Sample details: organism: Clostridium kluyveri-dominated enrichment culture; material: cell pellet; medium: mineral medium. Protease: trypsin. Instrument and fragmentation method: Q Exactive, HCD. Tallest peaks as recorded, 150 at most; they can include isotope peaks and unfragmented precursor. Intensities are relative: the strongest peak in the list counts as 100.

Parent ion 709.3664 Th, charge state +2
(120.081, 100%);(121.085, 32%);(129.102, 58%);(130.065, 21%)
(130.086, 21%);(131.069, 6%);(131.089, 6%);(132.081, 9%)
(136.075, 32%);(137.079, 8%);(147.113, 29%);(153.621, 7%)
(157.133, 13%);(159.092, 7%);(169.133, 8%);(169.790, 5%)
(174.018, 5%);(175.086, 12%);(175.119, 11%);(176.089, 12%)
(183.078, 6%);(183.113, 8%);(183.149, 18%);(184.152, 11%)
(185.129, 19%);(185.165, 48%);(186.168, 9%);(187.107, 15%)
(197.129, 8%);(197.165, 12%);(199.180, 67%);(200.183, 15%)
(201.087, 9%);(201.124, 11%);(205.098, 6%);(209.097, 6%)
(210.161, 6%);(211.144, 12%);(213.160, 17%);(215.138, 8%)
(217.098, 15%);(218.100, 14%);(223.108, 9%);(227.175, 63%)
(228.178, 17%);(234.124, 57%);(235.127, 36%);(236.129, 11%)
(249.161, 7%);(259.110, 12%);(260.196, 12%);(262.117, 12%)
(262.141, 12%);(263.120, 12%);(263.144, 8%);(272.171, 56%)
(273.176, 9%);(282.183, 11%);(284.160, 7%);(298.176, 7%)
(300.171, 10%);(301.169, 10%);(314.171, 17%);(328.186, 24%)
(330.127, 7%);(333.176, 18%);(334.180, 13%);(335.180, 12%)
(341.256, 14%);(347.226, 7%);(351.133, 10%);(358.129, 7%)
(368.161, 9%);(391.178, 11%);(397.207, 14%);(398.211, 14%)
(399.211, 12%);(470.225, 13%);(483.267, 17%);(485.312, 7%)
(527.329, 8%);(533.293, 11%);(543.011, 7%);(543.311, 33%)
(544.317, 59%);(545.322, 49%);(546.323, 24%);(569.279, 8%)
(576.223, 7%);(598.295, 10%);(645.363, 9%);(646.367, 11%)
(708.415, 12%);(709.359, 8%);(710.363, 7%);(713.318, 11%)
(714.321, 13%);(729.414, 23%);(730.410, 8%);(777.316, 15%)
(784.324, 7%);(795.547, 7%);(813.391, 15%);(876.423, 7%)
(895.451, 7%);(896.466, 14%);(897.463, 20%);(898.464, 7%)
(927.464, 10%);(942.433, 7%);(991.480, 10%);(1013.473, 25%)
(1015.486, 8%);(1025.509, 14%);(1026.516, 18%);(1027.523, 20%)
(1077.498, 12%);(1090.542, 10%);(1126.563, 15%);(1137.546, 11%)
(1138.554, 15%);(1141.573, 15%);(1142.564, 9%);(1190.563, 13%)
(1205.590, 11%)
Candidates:
1. IVDVDM[Oxidation]PVTGDIK	90%
Modified residues: oxidation on M6; Cleavages seen: 7 of 12
Fragment annotation: 129.102 (y1-H2O), 130.086 (y1-NH3), 147.113 (y1), 185.165 (a2), 186.168 (a2 iso1), 213.160 (b2), 260.196 (y2), 328.186 (b3), 533.293 (y5), 729.414 (y7), 991.480 (y9), 1090.542 (y10), 1141.573 (y11-CH4SO)